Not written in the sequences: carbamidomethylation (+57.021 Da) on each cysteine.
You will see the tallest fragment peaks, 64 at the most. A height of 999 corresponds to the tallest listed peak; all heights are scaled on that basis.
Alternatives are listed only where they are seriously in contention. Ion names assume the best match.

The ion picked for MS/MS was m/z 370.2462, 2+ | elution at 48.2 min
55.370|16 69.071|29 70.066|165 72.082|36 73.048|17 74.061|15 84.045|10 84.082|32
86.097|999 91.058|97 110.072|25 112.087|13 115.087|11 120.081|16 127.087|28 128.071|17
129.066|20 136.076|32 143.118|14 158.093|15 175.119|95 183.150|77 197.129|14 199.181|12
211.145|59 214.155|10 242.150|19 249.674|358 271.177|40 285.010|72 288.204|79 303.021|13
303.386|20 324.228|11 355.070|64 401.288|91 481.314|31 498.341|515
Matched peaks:
  175.119 y1 +R
  288.204 y2 +I
  401.288 y3 +I
  498.341 y4 +P
  249.674 y4++
  129.066 b2 +AG
  242.150 b3 +I
  158.093 y1-NH3
  271.177 y2-NH3
  481.314 y4-NH3
  214.155 a3
  183.150 int. IP-CO
  211.145 int. IP
  324.228 int. IPI
  70.066 P immonium
  86.097 L/I immonium
  112.087 R-NH3 immonium
Peptide call: AGIPIIR
Estimated probability: 0.98
Modifications: none | Calculated monoisotopic mass: 738.4752 Da | Error: +3.6 ppm | Explained intensity: 82% | Cleavages seen: 5 of 6 | Measured neutral mass: 738.478 Da

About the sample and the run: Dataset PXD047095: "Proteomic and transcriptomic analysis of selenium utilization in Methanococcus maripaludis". The sample was sourced from Methanococcus maripaludis. The sample: strain: JJ (DSM 2067); genome: CP026606; material: cells; medium: McSe medium. Protease: trypsin. Instrument: Q Exactive, HCD.